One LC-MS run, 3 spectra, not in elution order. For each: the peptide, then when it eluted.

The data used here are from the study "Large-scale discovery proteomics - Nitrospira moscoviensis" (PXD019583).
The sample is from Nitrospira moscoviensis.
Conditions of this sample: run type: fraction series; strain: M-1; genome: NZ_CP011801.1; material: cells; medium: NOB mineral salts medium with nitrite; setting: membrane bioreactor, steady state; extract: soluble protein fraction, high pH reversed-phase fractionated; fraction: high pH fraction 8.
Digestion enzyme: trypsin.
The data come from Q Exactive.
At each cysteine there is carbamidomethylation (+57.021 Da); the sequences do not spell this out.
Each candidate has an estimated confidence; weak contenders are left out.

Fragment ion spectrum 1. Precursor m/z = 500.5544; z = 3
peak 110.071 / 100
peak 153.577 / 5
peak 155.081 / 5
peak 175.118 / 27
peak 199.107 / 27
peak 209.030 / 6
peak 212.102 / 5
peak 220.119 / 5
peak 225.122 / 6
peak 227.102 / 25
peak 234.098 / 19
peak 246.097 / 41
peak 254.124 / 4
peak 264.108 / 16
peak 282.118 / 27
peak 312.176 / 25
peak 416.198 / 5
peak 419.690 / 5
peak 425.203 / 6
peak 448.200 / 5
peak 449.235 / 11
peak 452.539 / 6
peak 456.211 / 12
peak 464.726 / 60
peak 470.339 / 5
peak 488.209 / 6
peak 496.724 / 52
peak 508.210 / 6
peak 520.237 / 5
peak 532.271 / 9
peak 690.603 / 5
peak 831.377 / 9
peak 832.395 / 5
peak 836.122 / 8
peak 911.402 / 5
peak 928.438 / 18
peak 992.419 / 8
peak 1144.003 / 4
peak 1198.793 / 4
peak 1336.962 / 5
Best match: GSHPEPGGGQM(+15.99)HHR
Certainty: 99%
Explained peaks: 110.07 imm H | 155.08 internal-PG | 175.12 y1 | 199.11 internal-PE-CO | 212.10 internal-PGG | 225.12 y3^2+ | 227.10 internal-PE | 254.12 a3 | 264.11 b3-H2O | 282.12 b3 | 312.18 y2 | 416.20 y8-CH4SO^2+ | 419.69 y7^2+ | 448.20 y8^2+ | 449.24 y3 | 452.54 y12^3+ | 464.73 y9-CH4SO^2+ | 488.21 y9-NH3^2+ | 496.72 y9^2+ | 508.21 b5 | 532.27 y4-CH4SO
Elution time: 3.5 minutes

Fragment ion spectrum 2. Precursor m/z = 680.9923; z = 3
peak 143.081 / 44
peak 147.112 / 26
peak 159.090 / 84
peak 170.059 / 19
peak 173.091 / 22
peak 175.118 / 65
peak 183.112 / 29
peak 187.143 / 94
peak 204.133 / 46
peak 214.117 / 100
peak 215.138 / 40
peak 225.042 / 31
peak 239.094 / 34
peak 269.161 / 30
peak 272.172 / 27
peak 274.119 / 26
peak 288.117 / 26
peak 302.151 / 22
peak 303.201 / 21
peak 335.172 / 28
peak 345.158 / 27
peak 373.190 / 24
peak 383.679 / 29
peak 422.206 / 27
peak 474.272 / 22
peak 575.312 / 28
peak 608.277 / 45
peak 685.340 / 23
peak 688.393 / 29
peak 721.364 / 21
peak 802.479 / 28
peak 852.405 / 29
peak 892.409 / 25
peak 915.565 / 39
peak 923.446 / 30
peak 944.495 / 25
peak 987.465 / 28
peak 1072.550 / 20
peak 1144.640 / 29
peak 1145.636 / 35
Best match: EAYKHFDNLAMLWSMGK
Certainty: 99%
Explained peaks: 147.11 y1 | 159.09 imm W | 173.09 a2 | 204.13 y2 | 335.17 y3 | 422.21 y4 | 608.28 y5 | 721.36 y6 | 852.41 y7 | 923.45 y8
Likely also present: AAAMVLIITGNVGK/2 at m/z 679.39, with 143.08 b2 | 214.12 b3 | 303.20 y3 | 345.16 b4 | 575.31 y6 | 688.39 y7
Elution time: 79.3 minutes

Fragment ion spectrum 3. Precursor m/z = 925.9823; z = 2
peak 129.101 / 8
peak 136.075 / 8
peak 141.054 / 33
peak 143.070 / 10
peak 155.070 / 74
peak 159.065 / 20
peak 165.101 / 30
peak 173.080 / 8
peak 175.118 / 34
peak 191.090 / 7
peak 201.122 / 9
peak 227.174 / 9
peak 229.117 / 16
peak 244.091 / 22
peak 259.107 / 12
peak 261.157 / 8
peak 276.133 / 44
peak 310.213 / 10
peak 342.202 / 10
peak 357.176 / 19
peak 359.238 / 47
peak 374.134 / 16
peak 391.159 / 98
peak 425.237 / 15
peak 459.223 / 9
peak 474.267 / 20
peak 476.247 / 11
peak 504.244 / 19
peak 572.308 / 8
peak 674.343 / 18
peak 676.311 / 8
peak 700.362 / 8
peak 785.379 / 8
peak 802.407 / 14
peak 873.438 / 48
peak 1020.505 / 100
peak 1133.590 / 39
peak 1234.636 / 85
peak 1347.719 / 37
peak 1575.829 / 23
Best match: FQDLLTIFAQAEDALR
Certainty: 99%
Explained peaks: 175.12 y1 | 201.12 internal-DL-CO | 227.17 internal-LL | 229.12 internal-DL | 244.09 internal-QD | 259.11 b2-NH3 | 261.16 internal-IF | 276.13 b2 | 342.20 internal-DLL | 357.18 internal-QDL | 359.24 y3 | 374.13 b3-NH3 | 391.16 b3 | 474.27 y4 | 476.25 a4 | 504.24 b4 | 674.34 y6 | 700.36 b6-H2O | 785.38 y7-NH3 | 802.41 y7 | 873.44 y8 | 1020.51 y9 | 1133.59 y10 | 1234.64 y11 | 1347.72 y12 | 1575.83 y14
Elution time: 105.2 minutes